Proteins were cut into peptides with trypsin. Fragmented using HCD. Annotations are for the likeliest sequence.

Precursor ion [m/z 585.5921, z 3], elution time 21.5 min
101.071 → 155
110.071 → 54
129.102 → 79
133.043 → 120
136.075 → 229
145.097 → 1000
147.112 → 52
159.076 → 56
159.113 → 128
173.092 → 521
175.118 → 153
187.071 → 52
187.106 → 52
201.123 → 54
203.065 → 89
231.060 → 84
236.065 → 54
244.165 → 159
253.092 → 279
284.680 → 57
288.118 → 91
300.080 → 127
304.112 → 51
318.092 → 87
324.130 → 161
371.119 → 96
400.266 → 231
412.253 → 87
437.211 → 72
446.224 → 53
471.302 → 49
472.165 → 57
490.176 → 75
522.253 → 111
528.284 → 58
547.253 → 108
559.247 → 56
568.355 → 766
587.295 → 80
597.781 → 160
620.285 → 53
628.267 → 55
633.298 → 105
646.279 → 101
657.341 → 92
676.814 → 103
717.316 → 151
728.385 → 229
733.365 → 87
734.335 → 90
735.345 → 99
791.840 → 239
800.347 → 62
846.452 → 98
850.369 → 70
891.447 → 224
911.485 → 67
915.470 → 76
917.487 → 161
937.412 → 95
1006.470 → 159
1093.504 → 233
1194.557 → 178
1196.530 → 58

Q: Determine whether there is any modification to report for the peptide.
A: Yes. Mods: carbamidomethylation on C11.

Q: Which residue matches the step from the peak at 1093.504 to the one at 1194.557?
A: The distance between the peaks is 101.053, which fits the residue mass of threonine (T), 101.048.

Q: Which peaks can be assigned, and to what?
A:
* 133.04 = immonium C(cam)
* 136.08 = immonium Y
* 145.10 = a2
* 159.08 = int. SA
* 173.09 = b2
* 175.12 = y1
* 187.07 = int. AD
* 203.07 = int. DS
* 231.06 = int. DD
* 284.68 = y5++
* 288.12 = b3
* 300.08 = int. DDS-H2O
* 304.11 = int. TSD
* 318.09 = int. DDS
* 400.27 = y3
* 446.22 = y7++
* 471.30 = y4
* 472.17 = b5-H2O
* 490.18 = b5
* 547.25 = y9++
* 568.36 = y5
* 597.78 = y10++
* 633.30 = y11++
* 676.81 = y12++
* 728.39 = y6
* 734.34 = y13++
* 791.84 = y14++
* 891.45 = y7
* 1006.47 = y8
* 1093.50 = y9
* 1194.56 = y10

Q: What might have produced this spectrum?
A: TADDSATSDYC[Carbamidomethyl]PAPKR
P(correct): 0.99

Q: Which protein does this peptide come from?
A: DNA (cytosine-5)-methyltransferase 3B (DNMT3B, Q9UBC3), residues 383 to 398.